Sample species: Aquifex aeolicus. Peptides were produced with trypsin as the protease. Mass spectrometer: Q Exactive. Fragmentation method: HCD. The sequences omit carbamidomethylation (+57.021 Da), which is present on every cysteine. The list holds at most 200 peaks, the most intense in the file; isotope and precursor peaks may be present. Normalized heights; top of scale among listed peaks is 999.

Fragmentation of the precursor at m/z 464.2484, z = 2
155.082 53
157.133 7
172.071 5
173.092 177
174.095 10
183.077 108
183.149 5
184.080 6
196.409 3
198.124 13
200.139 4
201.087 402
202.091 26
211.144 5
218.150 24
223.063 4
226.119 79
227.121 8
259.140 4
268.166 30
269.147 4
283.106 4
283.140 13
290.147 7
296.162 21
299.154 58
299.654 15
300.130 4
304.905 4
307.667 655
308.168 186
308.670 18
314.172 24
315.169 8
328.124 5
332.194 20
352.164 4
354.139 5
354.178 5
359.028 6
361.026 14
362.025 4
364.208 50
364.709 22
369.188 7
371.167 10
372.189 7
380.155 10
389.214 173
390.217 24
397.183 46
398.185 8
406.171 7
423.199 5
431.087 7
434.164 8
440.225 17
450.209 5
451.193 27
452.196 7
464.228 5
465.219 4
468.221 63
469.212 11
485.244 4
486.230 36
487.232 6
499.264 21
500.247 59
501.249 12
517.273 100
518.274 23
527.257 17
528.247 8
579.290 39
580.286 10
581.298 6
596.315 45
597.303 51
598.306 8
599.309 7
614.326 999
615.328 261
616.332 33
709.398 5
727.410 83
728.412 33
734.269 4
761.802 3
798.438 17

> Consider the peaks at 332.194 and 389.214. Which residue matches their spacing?
Observed difference: 57.020. Matching residue: glycine (G). Residue mass: 57.021.

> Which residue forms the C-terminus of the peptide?
Lysine (K)

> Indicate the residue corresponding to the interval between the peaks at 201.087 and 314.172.
Measured gap 113.085 versus residue mass 113.084: a match to leucine or isoleucine (L/I).

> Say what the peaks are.
y2 at 218.150, y3 at 332.194, y4 at 389.214, y5 at 517.273, y5(2+) at 259.140, y6 at 614.326, y6(2+) at 307.667, y7 at 727.410, y7(2+) at 364.208, b2 at 201.087, b3 at 314.172, y2-H2O at 200.139, y3-NH3 at 315.169, y4-NH3 at 372.189, y5-NH3 at 500.247, y6-NH3 at 597.303, y6-NH3(2+) at 299.154, b2-H2O at 183.077, b3-H2O at 296.162, a2 at 173.092, internal GN at 172.071, internal LP-CO at 183.149, internal PQ-CO at 198.124, internal LP at 211.144, internal PQ at 226.119, internal PQG at 283.140, internal QGN at 300.130, internal QGNA at 371.167, internal PQGN at 397.183, internal PQGNA at 468.221, a2+i at 174.095, b2-H2O+i at 184.080, b2+i at 202.091, internal PQ+i at 227.121, y6-NH3(2+)+i at 299.654, y6(2+)+i at 308.168, y6(2+)+2i at 308.670, y7(2+)+i at 364.709, y4+i at 390.217, internal PQGN+i at 398.185, y5-NH3+i at 501.249, y5+i at 518.274, y6-NH3+i at 598.306, y6+i at 615.328, y6+2i at 616.332, y7+i at 728.412

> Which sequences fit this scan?
EALPQGNAK
ID confidence: 0.99

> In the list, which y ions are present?
y2, y3, y4, y5, y6 and y7.

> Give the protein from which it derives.
Large ribosomal subunit protein uL14 (rplN, O67570), residues 44 to 52.

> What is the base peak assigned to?
The m/z 614.326 peak is y6, meaning the last 6 residues (PQGNAK), charge 1+.

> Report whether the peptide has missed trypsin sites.
No, none.